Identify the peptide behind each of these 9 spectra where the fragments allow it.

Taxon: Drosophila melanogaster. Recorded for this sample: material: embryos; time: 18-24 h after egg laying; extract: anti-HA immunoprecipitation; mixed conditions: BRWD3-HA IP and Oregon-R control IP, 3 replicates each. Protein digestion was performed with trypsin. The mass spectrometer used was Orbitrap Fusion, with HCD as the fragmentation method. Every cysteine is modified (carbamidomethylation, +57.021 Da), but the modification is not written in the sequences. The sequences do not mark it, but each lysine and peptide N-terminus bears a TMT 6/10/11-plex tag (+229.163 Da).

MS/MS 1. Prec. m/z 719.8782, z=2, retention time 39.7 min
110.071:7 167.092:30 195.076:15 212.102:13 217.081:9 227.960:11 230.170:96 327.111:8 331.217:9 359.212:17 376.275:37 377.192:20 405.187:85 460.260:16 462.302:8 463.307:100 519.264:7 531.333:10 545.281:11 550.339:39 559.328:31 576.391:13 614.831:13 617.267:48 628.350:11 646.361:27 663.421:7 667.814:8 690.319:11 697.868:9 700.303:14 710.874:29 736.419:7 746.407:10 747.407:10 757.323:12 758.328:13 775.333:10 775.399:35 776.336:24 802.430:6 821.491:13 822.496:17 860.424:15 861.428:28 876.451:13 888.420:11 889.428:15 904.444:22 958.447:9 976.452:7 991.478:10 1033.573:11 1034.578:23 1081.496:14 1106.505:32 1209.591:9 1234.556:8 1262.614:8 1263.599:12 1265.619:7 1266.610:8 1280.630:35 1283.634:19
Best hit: no peptide assigned
Precursor neutral mass: 1437.742 Da

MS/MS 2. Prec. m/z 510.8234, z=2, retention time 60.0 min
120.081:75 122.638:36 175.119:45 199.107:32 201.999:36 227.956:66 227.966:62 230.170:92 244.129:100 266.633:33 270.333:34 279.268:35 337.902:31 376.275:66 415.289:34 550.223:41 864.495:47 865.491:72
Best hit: none found
Precursor neutral mass: 1019.632 Da

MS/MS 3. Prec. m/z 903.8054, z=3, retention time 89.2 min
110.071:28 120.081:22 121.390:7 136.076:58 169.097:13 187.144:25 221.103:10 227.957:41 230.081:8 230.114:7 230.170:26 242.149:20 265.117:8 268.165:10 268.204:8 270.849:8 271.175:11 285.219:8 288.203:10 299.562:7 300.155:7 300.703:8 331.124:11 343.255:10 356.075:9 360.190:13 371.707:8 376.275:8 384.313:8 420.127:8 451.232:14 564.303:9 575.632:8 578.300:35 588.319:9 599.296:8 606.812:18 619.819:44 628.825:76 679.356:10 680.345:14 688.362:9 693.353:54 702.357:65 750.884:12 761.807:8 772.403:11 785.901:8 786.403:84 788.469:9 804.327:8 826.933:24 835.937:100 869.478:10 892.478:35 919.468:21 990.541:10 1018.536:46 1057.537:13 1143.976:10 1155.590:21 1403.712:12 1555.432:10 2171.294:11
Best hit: unidentified
Precursor neutral mass: 2708.394 Da

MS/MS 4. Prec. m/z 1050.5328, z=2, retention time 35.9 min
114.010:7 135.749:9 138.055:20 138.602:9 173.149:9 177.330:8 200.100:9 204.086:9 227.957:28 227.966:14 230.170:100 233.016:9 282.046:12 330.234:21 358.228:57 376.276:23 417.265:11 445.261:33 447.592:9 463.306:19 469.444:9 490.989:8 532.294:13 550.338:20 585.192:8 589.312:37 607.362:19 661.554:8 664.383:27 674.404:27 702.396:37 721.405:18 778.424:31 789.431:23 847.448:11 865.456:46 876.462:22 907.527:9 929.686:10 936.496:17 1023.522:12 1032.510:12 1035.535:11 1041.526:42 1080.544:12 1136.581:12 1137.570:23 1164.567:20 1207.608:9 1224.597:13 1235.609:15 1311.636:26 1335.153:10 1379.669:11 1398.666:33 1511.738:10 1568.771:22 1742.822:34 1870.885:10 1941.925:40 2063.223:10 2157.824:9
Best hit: QSSGLSSSGGSASGGGGSSK (90%)
Precursor neutral mass: 2099.051 Da
Stretches of unproven order: none
Fragment assignments:
- 230.170: tag ion
- 358.228: b1
- 865.456: y8
- 1041.526: precursor-H2O++
- 589.312: b4
- 702.396: b5
- 1742.822: y19
- 445.261: b2
- 1398.666: y15
- 778.424: y7
- 664.383: y5
- 674.404: a5
- 1311.636: y14
- 789.431: b6
- 376.276: y1
- 1137.570: y12
- 876.462: b7
- 1568.771: y17
- 330.234: a1
- 550.338: y3
- 1164.567: b11
- 607.362: y4
- 463.306: y2
- 721.405: y6
- 936.496: y9
- 1235.609: b12
- 1224.597: y13
- 532.294: b3
- 1080.544: y11
- 1023.522: y10
- 1136.581: a11
- 417.265: a2
- 1379.669: b14
- 847.448: y8-H2O
- 1511.738: y16
- 1207.608: a12

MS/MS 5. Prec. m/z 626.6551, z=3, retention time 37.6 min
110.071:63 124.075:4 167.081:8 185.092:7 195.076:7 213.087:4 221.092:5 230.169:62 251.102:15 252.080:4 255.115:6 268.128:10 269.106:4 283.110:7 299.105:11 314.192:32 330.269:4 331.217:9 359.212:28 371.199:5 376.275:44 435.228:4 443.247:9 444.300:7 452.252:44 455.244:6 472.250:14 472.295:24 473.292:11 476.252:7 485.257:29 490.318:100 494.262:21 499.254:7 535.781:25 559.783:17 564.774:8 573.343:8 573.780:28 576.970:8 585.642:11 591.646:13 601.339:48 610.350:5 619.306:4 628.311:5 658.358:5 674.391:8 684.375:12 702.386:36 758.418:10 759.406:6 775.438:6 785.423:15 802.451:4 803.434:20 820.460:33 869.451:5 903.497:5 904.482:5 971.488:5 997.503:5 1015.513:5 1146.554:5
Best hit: unassigned
Precursor neutral mass: 1876.943 Da

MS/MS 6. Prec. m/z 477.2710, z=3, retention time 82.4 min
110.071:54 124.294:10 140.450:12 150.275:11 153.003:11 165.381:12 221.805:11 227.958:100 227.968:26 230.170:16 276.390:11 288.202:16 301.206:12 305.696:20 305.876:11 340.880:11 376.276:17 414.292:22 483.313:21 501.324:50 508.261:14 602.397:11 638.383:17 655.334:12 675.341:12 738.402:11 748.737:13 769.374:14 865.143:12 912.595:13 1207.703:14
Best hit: ALSHLFDELR (70%); or other (30%)
Precursor neutral mass: 1428.791 Da
Fragment assignments:
- 110.071: immonium H
- 501.324: b3
- 414.292: b2
- 483.313: b3-H2O
- 638.383: b4
- 288.202: y2
- 230.170: tag ion
- 301.206: b1

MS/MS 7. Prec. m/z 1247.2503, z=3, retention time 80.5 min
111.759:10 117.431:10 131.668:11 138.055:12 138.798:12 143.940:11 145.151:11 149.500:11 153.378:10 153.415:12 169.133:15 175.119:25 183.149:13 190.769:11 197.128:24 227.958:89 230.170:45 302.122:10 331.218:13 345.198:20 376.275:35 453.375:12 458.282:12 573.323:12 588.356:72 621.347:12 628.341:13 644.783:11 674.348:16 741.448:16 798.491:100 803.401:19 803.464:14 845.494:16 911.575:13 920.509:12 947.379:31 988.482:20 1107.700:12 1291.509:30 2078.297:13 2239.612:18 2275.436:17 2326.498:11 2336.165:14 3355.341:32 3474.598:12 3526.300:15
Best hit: EDEDNDSQEVEEEENNTYFSPVIPLPDK (90%)
Precursor neutral mass: 3738.729 Da
Stretches of unproven order: E1-D6, S7-E9, V10-N16, T17-S20, P21-V22, P24-L25, P26-D27
Fragment assignments:
- 798.491: y5
- 588.356: y3
- 230.170: tag ion
- 376.275: y1
- 947.379: b6
- 1291.509: b9
- 803.464: y12++
- 331.218: a1
- 911.575: y6
- 1107.700: y8

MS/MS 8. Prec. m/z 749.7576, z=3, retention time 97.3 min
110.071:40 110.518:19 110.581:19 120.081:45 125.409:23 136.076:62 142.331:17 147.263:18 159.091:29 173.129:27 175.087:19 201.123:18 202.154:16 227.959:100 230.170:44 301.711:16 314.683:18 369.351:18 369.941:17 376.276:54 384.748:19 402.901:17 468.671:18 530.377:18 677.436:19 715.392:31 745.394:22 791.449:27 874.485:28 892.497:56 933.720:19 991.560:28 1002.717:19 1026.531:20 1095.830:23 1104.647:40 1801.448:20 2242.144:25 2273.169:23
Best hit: VGEIYTVLVTEVSHDK (90%)
Precursor neutral mass: 2246.251 Da
Stretches of unproven order: V1-Y5, V9-V12, H14-D15
Fragment assignments:
- 136.076: immonium Y
- 892.497: b6
- 376.276: y1
- 230.170: tag ion
- 110.071: immonium H
- 1104.647: b8
- 715.392: y4
- 991.560: b7
- 874.485: b6-H2O
- 791.449: b5
- 1026.531: y7-H2O
- 314.683: y3++

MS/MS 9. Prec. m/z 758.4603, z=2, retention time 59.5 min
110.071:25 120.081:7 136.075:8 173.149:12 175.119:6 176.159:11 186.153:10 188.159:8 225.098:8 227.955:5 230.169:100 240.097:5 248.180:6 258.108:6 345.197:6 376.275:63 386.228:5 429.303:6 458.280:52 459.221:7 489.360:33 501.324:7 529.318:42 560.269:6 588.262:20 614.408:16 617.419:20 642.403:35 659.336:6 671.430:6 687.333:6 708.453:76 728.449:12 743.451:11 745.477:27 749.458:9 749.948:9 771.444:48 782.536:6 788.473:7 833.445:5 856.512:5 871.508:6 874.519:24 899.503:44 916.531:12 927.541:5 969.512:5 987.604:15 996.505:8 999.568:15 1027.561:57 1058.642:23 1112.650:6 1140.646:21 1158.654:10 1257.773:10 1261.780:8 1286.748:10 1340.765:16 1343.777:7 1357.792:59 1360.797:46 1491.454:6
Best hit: LDIAQEQIK (15%); or LDIAQQEIK (15%); or LDAIQQEIK (15%); or other (55%)
Precursor neutral mass: 1514.906 Da
Fragment assignments (first sequence):
- 230.169: tag ion
- 376.275: y1
- 1027.561: b7
- 458.280: b2
- 899.503: b6
- 642.403: b4
- 489.360: y2
- 874.519: y5
- 1058.642: y7
- 1140.646: b8
- 617.419: y3
- 614.408: a4
- 999.568: a7
- 728.449: y4-H2O
- 749.948: precursor-NH3++
- 749.458: precursor-H2O++
- 871.508: a6
- 1112.650: a8
- 856.512: y5-H2O
- 927.541: y6-H2O